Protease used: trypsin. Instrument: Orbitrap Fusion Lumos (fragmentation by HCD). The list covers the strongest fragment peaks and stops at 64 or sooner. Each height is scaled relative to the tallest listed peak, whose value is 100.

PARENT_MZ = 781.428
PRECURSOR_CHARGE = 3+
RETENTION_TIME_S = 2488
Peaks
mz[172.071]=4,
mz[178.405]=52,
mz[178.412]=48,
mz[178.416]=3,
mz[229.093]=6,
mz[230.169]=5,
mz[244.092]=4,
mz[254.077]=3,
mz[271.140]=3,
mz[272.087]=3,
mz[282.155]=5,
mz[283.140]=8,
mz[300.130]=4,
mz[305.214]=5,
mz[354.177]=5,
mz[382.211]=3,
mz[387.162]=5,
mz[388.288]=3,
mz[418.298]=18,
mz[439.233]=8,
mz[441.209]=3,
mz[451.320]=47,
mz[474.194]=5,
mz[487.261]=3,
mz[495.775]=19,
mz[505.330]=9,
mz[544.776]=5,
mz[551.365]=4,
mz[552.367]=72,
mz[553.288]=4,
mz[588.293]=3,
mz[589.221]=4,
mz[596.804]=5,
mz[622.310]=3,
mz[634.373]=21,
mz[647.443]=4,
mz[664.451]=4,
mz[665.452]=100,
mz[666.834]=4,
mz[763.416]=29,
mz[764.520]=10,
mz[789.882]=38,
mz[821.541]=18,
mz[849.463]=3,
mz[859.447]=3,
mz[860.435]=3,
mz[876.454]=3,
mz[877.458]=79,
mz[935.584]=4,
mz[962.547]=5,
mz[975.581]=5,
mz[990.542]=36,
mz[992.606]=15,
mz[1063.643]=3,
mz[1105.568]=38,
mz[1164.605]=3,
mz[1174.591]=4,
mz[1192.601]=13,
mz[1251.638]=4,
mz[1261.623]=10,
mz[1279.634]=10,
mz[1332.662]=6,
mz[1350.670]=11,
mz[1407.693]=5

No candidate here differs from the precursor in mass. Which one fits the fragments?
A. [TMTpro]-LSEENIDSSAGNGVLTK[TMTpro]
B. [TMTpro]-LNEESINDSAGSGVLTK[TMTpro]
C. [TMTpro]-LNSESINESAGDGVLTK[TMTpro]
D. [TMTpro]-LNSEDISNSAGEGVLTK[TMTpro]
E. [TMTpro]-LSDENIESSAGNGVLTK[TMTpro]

Answer A: [TMTpro]-LSEENIDSSAGNGVLTK[TMTpro]. For the b and y ions, the match counts are 19 for A, 8 for B, 6 for C, 6 for D and 15 for E.

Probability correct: 99%
What each peak is:
m/z 451.32: y1
m/z 552.37: y2
m/z 665.45: y3
m/z 764.52: y4
m/z 821.54: y5
m/z 935.58: y6
m/z 992.61: y7
m/z 1063.64: y8
m/z 418.30: b1
m/z 505.33: b2
m/z 634.37: b3
m/z 763.42: b4
m/z 877.46: b5
m/z 990.54: b6
m/z 1105.57: b7
m/z 1192.60: b8
m/z 1279.63: b9
m/z 1350.67: b10
m/z 1407.69: b11
m/z 647.44: y3-H2O
m/z 975.58: y7-NH3
m/z 859.45: b5-H2O
m/z 860.44: b5-NH3
m/z 1174.59: b8-H2O
m/z 1261.62: b9-H2O
m/z 1332.66: b10-H2O
m/z 849.46: a5
m/z 962.55: a6
m/z 1164.61: a8
m/z 1251.64: a9
m/z 172.07: int. GN
m/z 229.09: int. GNG
m/z 244.09: int. EN
m/z 271.14: int. NGV
m/z 300.13: int. AGNG
m/z 305.21: whole tag